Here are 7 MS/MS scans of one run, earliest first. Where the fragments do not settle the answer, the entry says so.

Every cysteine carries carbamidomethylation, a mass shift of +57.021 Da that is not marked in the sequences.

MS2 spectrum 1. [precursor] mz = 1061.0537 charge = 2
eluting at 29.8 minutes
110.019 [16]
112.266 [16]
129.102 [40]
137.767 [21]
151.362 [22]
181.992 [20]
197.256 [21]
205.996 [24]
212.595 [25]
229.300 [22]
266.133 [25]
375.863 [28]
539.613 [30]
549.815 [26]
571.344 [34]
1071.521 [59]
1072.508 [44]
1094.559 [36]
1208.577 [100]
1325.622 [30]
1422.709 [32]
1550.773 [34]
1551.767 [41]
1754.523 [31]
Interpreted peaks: y10 at 1071.521, y11 +H at 1208.577, y13 +TI at 1422.709, y15 +GA at 1550.773, b5 at 571.344, y15 13C at 1551.767
Proposed sequence: KLTLDGATIHATSAH(+15.99)GLENR
Estimated probability: 35%
Competing matches: something unlisted - 65%

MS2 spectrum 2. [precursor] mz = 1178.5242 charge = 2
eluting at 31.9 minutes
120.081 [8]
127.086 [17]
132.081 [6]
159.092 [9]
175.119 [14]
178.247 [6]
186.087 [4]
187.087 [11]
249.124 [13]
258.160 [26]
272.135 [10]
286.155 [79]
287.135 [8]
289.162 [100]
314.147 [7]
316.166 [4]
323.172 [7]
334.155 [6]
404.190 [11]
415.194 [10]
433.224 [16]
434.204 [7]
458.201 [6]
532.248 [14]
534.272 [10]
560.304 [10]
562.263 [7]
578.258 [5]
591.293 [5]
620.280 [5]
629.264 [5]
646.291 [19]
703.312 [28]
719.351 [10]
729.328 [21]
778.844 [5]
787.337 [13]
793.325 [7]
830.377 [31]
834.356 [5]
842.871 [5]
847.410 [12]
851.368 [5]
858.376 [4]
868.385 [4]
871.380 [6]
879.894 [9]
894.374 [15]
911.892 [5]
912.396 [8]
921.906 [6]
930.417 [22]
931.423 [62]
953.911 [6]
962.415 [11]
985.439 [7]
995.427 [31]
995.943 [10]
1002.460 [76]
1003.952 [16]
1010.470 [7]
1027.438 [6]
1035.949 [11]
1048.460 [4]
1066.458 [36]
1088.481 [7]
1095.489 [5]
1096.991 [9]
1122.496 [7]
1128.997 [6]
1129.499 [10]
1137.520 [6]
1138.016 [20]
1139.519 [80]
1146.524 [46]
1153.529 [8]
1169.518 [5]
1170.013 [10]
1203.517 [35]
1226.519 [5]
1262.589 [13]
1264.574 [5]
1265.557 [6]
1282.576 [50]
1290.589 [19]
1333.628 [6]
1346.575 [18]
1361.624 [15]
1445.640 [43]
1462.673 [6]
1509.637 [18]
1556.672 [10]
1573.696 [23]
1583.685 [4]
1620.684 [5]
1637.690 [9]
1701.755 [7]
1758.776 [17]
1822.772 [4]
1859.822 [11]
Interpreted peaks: y1 +R at 175.119, y2 +N at 289.162, y3 +D at 404.190, y4 +Q at 532.248, y5 +N at 646.291, y6 +M(+15.99) at 793.325, y7 +T at 894.374, y8 +T at 995.427, y9 +A at 1066.458, y10 +H at 1203.517, y11 +E(+14.02) at 1346.575, y12 +Y at 1509.637, y13 +Q at 1637.690, y15 +GQ at 1822.772, y15 2+ at 911.892, y16 2+ +T at 962.415, y17 2+ +F at 1035.949, y18 2+ +W at 1128.997, b2 +VW at 286.155, b3 +F at 433.224, b4 +T at 534.272, b5 +G at 591.293, b6 +Q at 719.351, b7 +Q at 847.410, b8 +Y at 1010.470, b9 +E(+14.02) at 1153.529, b10 +H at 1290.589, b11 +A at 1361.624, b12 +T at 1462.673, y2-NH3 at 272.135, y5-NH3 at 629.264, y6-CH4SO at 729.328, y8-CH4SO at 931.423, y9-CH4SO at 1002.460, y10-CH4SO at 1139.519, y11-CH4SO at 1282.576, y13-CH4SO at 1573.696, y13-NH3 at 1620.684, y14-CH4SO at 1701.755, y15-CH4SO at 1758.776, y15-CH4SO 2+ at 879.894, y16-CH4SO at 1859.822, y16-CH4SO 2+ at 930.417, y16-NH3 2+ at 953.911, y17-CH4SO 2+ at 1003.952, y17-NH3 2+ at 1027.438, y18-CH4SO 2+ at 1096.991, b7-NH3 at 830.377, b12-NH3 at 1445.640, a2 at 258.160, a10 at 1262.589, a11 at 1333.628, parent-CH4SO 2+ at 1146.524, parent-H2O 2+ at 1169.518, parent-NH3 2+ at 1170.013, internal GQ at 186.087, internal FT at 249.124, internal TGQ at 287.135, internal GQQ at 314.147, internal WF at 334.155, internal TGQQ at 415.194, internal FTGQ at 434.204, imm(F) at 120.081, imm(W) at 159.092, y15 2+ 13C at 912.396, y18 2+ 13C at 1129.499
Proposed sequence: VWFTGQQYE(+14.02)HATTM(+15.99)NQDNR
Estimated probability: 90%
Competing matches: none found

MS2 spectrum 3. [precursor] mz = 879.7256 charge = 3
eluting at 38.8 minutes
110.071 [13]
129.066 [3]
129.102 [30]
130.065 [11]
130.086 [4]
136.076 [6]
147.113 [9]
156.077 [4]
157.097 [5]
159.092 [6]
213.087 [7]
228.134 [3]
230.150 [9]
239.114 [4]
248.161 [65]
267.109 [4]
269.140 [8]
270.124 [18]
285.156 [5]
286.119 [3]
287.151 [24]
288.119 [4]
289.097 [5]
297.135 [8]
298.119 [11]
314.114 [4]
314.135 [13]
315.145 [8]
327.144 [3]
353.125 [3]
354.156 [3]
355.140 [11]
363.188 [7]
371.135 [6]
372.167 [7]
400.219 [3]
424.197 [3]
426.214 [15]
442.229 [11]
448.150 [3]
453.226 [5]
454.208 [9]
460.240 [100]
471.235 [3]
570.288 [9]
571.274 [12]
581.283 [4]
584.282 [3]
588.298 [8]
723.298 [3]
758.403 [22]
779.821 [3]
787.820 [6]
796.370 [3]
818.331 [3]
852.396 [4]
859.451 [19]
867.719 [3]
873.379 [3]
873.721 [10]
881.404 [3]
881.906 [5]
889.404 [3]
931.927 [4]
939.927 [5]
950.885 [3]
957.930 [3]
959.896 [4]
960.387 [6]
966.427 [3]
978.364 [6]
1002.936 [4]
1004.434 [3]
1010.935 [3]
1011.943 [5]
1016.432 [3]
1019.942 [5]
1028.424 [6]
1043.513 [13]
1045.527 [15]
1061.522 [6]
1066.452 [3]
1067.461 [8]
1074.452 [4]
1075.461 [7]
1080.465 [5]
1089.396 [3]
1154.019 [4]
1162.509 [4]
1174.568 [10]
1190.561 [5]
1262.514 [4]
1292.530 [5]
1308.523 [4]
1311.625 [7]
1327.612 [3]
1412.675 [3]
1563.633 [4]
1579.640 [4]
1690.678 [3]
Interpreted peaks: nothing assigned
Proposed sequence: not identified

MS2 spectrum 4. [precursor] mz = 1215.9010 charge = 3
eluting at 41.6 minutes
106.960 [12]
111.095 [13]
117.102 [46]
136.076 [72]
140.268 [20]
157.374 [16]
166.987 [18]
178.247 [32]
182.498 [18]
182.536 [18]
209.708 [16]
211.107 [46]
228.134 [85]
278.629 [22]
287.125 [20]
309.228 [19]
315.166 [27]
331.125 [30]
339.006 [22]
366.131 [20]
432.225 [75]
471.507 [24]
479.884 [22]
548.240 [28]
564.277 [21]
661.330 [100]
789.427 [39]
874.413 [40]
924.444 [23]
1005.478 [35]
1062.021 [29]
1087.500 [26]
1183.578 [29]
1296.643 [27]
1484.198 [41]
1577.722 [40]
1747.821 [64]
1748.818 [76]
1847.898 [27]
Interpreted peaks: y4 at 564.277, y5 +P at 661.330, y6 +K at 789.427, y9 +HQE at 1183.578, y12 +CYA at 1577.722, y14 +GL at 1747.821, y14 2+ at 874.413, y16 2+ +YV at 1005.478, y17 2+ +L at 1062.021, y22 2+ at 1296.643, b2 +VQ at 228.134, b3 +S at 315.166, y3-H2O at 432.225, b2-NH3 at 211.107, internal QSD at 331.125, internal SDY at 366.131, imm(Y) at 136.076, y14 13C at 1748.818
Proposed sequence: VQSDYSSTDAGNLANLYVGLCYAHQEKPNW(+15.99)TK
Estimated probability: 40%
Competing matches: something unlisted - 60%

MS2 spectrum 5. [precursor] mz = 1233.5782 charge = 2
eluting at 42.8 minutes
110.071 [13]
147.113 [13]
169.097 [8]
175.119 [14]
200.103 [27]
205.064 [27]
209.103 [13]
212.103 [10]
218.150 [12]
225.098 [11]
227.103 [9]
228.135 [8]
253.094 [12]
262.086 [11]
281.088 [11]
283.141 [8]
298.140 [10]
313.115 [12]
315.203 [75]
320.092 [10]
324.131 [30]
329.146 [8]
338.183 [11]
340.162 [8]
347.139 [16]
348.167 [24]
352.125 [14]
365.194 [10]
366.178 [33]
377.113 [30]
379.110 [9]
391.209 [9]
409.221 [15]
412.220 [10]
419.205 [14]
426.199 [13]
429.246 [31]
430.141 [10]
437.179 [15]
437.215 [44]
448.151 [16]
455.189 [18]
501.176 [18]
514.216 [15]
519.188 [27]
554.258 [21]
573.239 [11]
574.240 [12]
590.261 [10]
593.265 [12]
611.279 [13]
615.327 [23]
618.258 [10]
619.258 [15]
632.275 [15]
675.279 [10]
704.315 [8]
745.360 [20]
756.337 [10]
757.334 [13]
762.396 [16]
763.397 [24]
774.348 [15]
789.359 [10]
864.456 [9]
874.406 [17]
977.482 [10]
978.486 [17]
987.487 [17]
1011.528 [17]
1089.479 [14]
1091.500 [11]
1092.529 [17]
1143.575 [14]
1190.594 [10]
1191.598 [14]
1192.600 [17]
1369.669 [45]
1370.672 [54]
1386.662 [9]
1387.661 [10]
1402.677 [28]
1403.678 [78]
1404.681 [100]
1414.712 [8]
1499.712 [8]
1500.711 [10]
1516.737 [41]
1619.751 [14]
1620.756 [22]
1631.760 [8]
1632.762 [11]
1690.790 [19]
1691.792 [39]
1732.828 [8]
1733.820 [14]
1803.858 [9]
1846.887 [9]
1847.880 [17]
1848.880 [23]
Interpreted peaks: y1 +R at 175.119, y5 at 632.275, y6 +L at 745.360, y7 +E at 874.406, y8 +I at 987.487, y10 +GV at 1143.575, y12 +PE at 1369.669, y13 +F at 1516.737, y14 +D at 1631.760, y15 +T at 1732.828, y16 +A at 1803.858, b3 +LN(+0.98)H at 366.178, b4 +A at 437.215, y13-NH3 at 1499.712, b3-H2O at 348.167, b4-H2O at 419.205, a3 at 338.183, a4 at 409.221, imm(H) at 110.071, y12 13C at 1370.672, y13-NH3 13C at 1500.711, y14 13C at 1632.762, y15 13C at 1733.820
Proposed sequence: LN(+0.98)HAPEATDFPEGVIELNNNDR
Estimated probability: 90%
Competing matches: none found

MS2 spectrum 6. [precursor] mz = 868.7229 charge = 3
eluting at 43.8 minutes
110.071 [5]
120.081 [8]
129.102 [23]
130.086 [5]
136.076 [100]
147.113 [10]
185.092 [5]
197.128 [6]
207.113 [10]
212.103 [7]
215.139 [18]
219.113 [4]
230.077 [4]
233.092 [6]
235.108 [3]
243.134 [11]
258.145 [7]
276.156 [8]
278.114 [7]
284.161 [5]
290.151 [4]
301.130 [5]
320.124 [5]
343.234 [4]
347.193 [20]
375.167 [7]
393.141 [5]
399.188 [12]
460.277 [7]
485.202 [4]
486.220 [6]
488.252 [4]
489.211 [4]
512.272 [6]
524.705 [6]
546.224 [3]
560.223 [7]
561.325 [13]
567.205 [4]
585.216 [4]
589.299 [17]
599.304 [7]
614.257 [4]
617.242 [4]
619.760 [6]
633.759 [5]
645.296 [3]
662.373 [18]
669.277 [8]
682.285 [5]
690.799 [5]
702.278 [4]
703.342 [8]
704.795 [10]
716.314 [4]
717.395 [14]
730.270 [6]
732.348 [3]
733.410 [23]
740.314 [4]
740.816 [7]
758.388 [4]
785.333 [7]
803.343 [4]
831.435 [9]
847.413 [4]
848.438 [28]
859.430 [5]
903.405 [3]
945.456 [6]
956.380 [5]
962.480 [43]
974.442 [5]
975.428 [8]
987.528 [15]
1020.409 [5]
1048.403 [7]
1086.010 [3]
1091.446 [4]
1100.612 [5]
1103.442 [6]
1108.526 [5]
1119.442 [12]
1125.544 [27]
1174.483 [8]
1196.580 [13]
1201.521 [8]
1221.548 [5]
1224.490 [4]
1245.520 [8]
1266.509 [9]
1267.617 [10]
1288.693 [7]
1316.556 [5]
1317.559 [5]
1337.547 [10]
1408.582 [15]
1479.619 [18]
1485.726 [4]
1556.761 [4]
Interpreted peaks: y1 +K at 147.113, y2 +E at 276.156, y3 +A at 347.193, y4 +I at 460.277, y5 +T at 561.325, y6 +T at 662.373, y7 +A at 733.410, y8 +D at 848.438, y9 +N at 962.480, y10 +Y at 1125.544, y11 +A at 1196.580, y12 +A at 1267.617, y14 +FA at 1485.726, y15 +A at 1556.761, y16 2+ +H at 847.413, b9 at 1048.403, b9 2+ at 524.705, b10 +A at 1119.442, b10 2+ at 560.223, b11 +F at 1266.509, b11 2+ at 633.759, b12 +A at 1337.547, b12 2+ at 669.277, b13 +A at 1408.582, b13 2+ at 704.795, b14 +A at 1479.619, b14 2+ at 740.314, y1-H2O at 129.102, y1-NH3 at 130.086, y2-H2O at 258.145, y9-NH3 at 945.456, y10-NH3 at 1108.526, b2-H2O at 233.092, b3-H2O at 320.124, b7-H2O at 730.270, a9 at 1020.409, a10 at 1091.446, internal PS at 185.092, internal TI-H2O at 197.128, internal AY-CO at 207.113, internal TI at 215.139, internal AF at 219.113, internal ND at 230.077, internal AY at 235.108, internal YN at 278.114, internal AFA at 290.151, internal YH at 301.130, internal YND at 393.141, internal PSEYH at 614.257, imm(H) at 110.071, imm(F) at 120.081, imm(Y) at 136.076, b14 2+ 13C at 740.816
Proposed sequence: YSSD(-18.01)PSEYHAFAAAYNDATTIAEK
Estimated probability: 35%
Competing matches: YS(-18.01)SDPSEYHAFAAAYNDATTIAEK - 25%; YSSDPS(-18.01)EYHAFAAAYNDATTIAEK - 10%; YSSDPSE(-18.01)YHAFAAAYNDATTIAEK - 10%; something unlisted - 20%
The doubt is over which residue is modified.

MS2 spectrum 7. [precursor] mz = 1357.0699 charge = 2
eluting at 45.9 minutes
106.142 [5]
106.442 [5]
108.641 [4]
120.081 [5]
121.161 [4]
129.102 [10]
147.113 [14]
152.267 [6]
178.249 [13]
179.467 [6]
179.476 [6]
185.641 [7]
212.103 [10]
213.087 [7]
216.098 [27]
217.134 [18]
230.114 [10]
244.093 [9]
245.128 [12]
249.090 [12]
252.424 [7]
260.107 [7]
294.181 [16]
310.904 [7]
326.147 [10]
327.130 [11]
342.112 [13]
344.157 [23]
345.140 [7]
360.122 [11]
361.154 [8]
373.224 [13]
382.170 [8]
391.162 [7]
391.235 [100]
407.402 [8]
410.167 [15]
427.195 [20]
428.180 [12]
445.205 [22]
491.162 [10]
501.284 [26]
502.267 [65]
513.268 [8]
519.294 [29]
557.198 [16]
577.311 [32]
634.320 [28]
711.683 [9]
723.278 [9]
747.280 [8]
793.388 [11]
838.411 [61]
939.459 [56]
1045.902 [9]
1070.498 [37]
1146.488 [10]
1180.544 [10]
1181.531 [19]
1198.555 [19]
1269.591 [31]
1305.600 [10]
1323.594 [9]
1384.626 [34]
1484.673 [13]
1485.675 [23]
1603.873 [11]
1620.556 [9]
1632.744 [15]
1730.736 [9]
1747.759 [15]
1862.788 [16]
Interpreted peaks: y1 +K at 147.113, y2 +F at 294.181, y3 +P at 391.235, y4 +Q at 519.294, y5 +D at 634.320, y7 +GF at 838.411, y8 +T at 939.459, y9 +M at 1070.498, y10 +Q at 1198.555, y11 +A at 1269.591, y12 +N(+0.98) at 1384.626, y13 +T at 1485.675, y14 +F at 1632.744, y15 +D at 1747.759, y16 +D at 1862.788, b2 +TN at 216.098, b3 +Q at 344.157, b4 +T at 445.205, b6 +MM(+15.99) at 723.278, y1-H2O at 129.102, y3-H2O at 373.224, y4-H2O at 501.284, y4-NH3 at 502.267, y10-H2O at 1180.544, y10-NH3 at 1181.531, y15-NH3 at 1730.736, b3-H2O at 326.147, b3-NH3 at 327.130, b4-H2O at 427.195, b4-NH3 at 428.180, internal QT-H2O at 212.103, internal PF-CO at 217.134, internal QT at 230.114, internal QD at 244.093, internal PF at 245.128, internal QM at 260.107, internal QTM at 361.154, internal FDQ at 391.162, imm(F) at 120.081
Proposed sequence: TNQTMM(+15.99)QDDFTN(+0.98)AQMTGFDQPFK
Estimated probability: 80%
Competing matches: TNQTM(+15.99)MQDDFTN(+0.98)AQMTGFDQPFK - 15%
The doubt is over which residue is modified.

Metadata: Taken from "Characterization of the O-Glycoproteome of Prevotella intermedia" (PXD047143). Organism: Prevotella intermedia ATCC 25611 = DSM 20706. Experimental condition: strain: ATCC 25611. enzyme=trypsin. MS instrument: Orbitrap Fusion Lumos.